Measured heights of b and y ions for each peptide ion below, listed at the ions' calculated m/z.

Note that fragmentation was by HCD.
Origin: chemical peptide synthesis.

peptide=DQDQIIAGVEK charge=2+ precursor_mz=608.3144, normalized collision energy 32
147.113 11 y1+
244.093 90 b2+
276.155 30 y2+
308.687 1 y6++
359.120 33 b3+
375.224 9 y3+
432.245 49 y4+
487.178 21 b4+
503.282 87 y5+
600.262 12 b5+
616.366 100 y6+
713.346 2 b6+
729.451 52 y7+
857.509 20 y8+
972.536 61 y9+

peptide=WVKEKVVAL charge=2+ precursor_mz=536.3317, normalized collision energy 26
132.102 16 y1+
203.139 47 y2+
286.155 37 b2+
302.207 8 y3+
385.732 3 b6++
393.758 27 y7++
401.276 2 y4+
414.250 5 b3+
435.266 21 b7++
443.292 7 y8++
470.784 60 b8++
529.371 5 y5+
543.293 5 b4+
658.413 21 y6+
671.388 6 b5+
770.456 17 b6+
786.508 100 y7+
869.524 36 b7+
885.577 16 y8+
940.561 9 b8+

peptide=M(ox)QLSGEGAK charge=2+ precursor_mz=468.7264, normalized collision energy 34
147.113 50 y1+
218.150 8 y2+
275.171 44 y3+
276.101 22 b2+
389.185 7 b3+
461.235 25 y5+
548.267 100 y6+
661.352 62 y7+

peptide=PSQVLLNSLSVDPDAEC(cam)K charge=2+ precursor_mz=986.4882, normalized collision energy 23
147.113 3 y1+
307.143 22 y2+
313.151 17 b3+
412.219 39 b4+
436.186 7 y3+
507.223 19 y4+
525.303 41 b5+
622.250 5 y5+
638.387 35 b6+
719.303 100 y6+
752.430 17 b7+
834.330 59 y7+
839.462 9 b8+
894.446 6 y16++
933.398 20 y8+
952.546 19 b9+
1020.430 73 y9+
1133.514 21 y10+
1138.647 16 b11+
1220.546 30 y11+
1253.674 50 b12+
1334.589 54 y12+
1447.673 24 y13+
1560.757 19 y14+

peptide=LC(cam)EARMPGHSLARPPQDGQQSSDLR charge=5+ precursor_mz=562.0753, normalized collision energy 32
175.119 13 y1+
245.635 3 y4++
274.122 10 b2+
288.203 100 y2+
403.230 20 y3+
490.262 39 y4+
493.915 4 b13+++
526.266 5 b14+++
526.742 16 b9++
570.258 14 b10++
577.294 53 y5+
601.303 7 b16+++
626.800 2 b11++
630.303 4 b5+
631.317 4 y17+++
639.645 13 b17+++
658.653 32 b18+++
662.318 3 b12++
664.315 36 y12++
701.339 26 b19+++
705.353 14 y6+
740.369 11 b13++
761.343 6 b6+
777.885 7 y14++
778.389 6 y21+++
834.427 7 y15++
877.943 10 y16++
890.433 4 y8+
901.451 3 b16++
915.418 10 b8+
958.965 4 b17++
987.475 6 b18++
1051.505 5 b19++

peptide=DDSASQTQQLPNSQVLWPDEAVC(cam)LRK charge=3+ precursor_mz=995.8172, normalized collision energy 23
231.061 5 b2+
303.214 1 y2+
318.093 8 b3+
389.130 7 b4+
438.242 2 y7++
476.162 7 b5+
544.282 91 y9++
576.329 6 y4+
604.221 7 b6+
637.322 50 y10++
675.397 3 y5+
693.864 14 y11++
705.269 9 b7+
743.398 5 y12++
746.434 3 y6+
807.427 2 y13++
833.327 6 b8+
850.943 3 y14++
875.477 4 y7+
907.965 2 y15++
956.491 100 y16++
961.386 10 b9+
1013.033 35 y17++
1074.470 22 b10+
1077.062 21 y18++
1087.556 39 y9+
1141.092 17 y19++
1191.615 31 y20++
1255.645 10 y21++
1273.636 13 y10+
1299.161 14 y22++
1386.720 5 y11+
1599.724 2 b15+
1712.809 3 b16+
1898.888 3 b17+

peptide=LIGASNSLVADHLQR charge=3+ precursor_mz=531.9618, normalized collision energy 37
175.119 37 y1+
227.175 42 b2+
284.197 8 b3+
303.178 21 y2+
370.196 9 y6++
416.262 18 y3+
419.730 13 y7++
476.272 9 y8++
519.788 7 y9++
553.320 79 y4+
576.810 7 y10++
620.326 10 y11++
668.347 35 y5+
684.355 17 y13++
739.385 100 y6+
838.453 94 y7+
951.537 35 y8+
1038.569 28 y9+
1152.612 5 y10+

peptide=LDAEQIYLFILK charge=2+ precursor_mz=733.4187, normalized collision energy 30
147.113 21 y1+
229.118 84 b2+
260.197 34 y2+
300.155 50 b3+
373.281 22 y3+
429.198 21 b4+
520.349 32 y4+
557.257 25 b5+
633.433 23 y5+
796.497 100 y6+
909.581 65 y7+
1037.639 53 y8+
1166.682 28 y9+
1237.719 31 y10+
1352.746 21 y11+

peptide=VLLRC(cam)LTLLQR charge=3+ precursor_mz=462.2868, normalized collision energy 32
175.119 11 y1+
208.634 1 y3++
213.160 7 b2+
265.176 1 y4++
303.178 9 y2+
321.691 1 b5++
378.233 1 b6++
416.262 24 y3+
428.757 1 b7++
482.345 2 b4+
529.346 25 y4+
530.308 7 y8++
586.850 100 y9++
630.393 15 y5+
642.376 5 b5+
643.392 63 y10++
743.477 2 y6+
755.460 4 b6+
856.507 5 b7+
903.508 5 y7+
969.591 2 b8+

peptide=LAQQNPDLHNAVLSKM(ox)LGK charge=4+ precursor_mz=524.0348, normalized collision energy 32
147.113 39 y1+
159.113 7 y3++
185.128 71 b2+
204.134 17 y2+
313.187 19 b3+
317.218 15 y3+
340.194 9 y6++
396.736 15 y7++
405.229 16 y11+++
442.924 36 y12+++
464.254 33 y4+
481.266 6 y13+++
481.789 5 y9++
513.617 67 y14+++
538.810 16 y10++
551.631 15 y15+++
555.289 14 b5+
592.349 10 y5+
601.799 5 b11++
607.340 45 y11++
649.675 7 b18+++
660.683 5 y18+++
663.882 47 y12++
679.381 52 y6+
721.395 21 y13++
767.368 6 b7+
769.922 100 y14++
792.465 63 y7+
826.943 35 y15++
890.972 20 y16++
962.570 13 y9+
1076.613 22 y10+

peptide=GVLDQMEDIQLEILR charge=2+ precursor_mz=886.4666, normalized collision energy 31
157.097 20 b2+
175.119 18 y1+
270.181 13 b3+
288.203 21 y2+
385.208 12 b4+
401.287 28 y3+
513.267 8 b5+
530.330 27 y4+
630.337 1 y10++
643.414 30 y5+
644.307 6 b6+
771.472 56 y6+
773.350 4 b7+
884.556 44 y7+
888.377 2 b8+
999.583 63 y8+
1001.461 2 b9+
1128.626 100 y9+
1259.666 91 y10+
1387.725 23 y11+
1502.752 38 y12+
1615.836 5 y13+

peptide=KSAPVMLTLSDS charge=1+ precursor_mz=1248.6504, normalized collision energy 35
221.077 7 y2+
287.171 27 b3+
308.109 12 y3+
483.293 59 b5+
614.333 62 b6+
635.325 8 y6+
727.417 100 b7+
828.465 58 b8+
941.549 51 b9+
962.486 23 y9+
1028.581 19 b10+
1143.608 35 b11+